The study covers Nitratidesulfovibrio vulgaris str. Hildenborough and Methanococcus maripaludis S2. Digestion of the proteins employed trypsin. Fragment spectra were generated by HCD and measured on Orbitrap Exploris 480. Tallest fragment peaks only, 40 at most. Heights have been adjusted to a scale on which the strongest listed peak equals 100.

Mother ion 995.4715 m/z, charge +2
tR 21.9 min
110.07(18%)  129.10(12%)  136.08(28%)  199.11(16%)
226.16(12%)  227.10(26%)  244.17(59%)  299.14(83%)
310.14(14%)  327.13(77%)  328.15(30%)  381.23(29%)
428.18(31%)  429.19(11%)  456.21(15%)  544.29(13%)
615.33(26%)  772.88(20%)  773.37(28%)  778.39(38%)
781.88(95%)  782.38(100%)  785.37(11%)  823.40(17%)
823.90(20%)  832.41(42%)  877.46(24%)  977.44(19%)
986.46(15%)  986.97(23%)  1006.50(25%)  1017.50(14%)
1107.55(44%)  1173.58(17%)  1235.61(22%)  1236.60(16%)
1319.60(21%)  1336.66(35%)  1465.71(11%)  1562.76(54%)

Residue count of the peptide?
The peptide has 16 residues.

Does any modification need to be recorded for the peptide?
None to report.

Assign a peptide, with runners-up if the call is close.
* YYTPETQTEVYAYHPK (confident, 99%)

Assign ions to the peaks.
110.07: Imm-H; 129.10: y1-H2O; 136.08: Imm-Y; 199.11: int TP; 226.16: y2-H2O; 227.10: int PE; 244.17: y2; 299.14: a2; 327.13: b2; 381.23: y3; 428.18: b3; 456.21: int PETQ; 544.29: y4; 615.33: y5; 772.88: y13-H2O++; 773.37: y13-NH3++; 778.39: y6; 781.88: y13++; 782.38: y13++ isotope; 823.40: y14-H2O++; 823.90: y14-NH3++; 832.41: y14++; 877.46: y7; 986.46: precursor-H2O++; 986.97: precursor-H2O++ isotope; 1006.50: y8; 1107.55: y9; 1235.61: y10; 1336.66: y11; 1465.71: y12; 1562.76: y13

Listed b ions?
b2 and b3.

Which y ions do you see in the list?
y2, y3, y4, y5, y6, y7, y8, y9, y10, y11, y12, y13 and y14.

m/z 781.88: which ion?
m/z 781.88 is y13++: the last 13 residues (PETQTEVYAYHPK), charge 2+.

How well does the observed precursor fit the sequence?
The theoretical m/z is 995.4651, which gives an error of +6.4 ppm.